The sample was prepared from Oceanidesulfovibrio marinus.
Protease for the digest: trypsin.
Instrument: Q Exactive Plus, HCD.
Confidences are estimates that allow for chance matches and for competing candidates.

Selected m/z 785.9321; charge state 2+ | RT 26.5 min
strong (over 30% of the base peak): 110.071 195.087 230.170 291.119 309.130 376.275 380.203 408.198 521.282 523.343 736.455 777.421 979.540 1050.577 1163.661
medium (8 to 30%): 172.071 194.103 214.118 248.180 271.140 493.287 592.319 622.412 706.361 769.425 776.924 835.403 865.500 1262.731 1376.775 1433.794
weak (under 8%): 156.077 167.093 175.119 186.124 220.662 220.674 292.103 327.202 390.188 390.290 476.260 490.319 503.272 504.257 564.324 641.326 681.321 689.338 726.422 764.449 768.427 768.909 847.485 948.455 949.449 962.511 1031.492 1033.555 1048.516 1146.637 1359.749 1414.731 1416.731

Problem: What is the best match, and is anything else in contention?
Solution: HGNVLANENVFK(tmt)
Certainty: 0.99

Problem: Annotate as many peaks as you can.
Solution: 110.071 is immonium H; 167.093 is a2; 172.071 is int(GN); 186.124 is int(NV-28); 195.087 is b2; 214.118 is int(NV); 230.170 is cleaved tag; 271.140 is int(GNV); 291.119 is b3-18; 292.103 is b3-17; 309.130 is b3; 327.202 is int(NVL); 376.275 is y1; 380.203 is a4; 390.188 is b4-18; 408.198 is b4; 493.287 is a5; 503.272 is b5-18; 504.257 is b5-17; 521.282 is b5; 523.343 is y2; 564.324 is a6; 592.319 is b6; 622.412 is y3; 689.338 is b7-17; 706.361 is b7; 736.455 is y4; 776.924 is prec-18^2+; 777.421 is prec-17^2+; 835.403 is b8; 847.485 is y5-18; 865.500 is y5; 949.449 is b9; 962.511 is y6-17; 979.540 is y6; 1031.492 is b10-17; 1033.555 is y7-17; 1048.516 is b10; 1050.577 is y7; 1146.637 is y8-17; 1163.661 is y8; 1262.731 is y9; 1359.749 is y10-17; 1376.775 is y10; 1433.794 is y11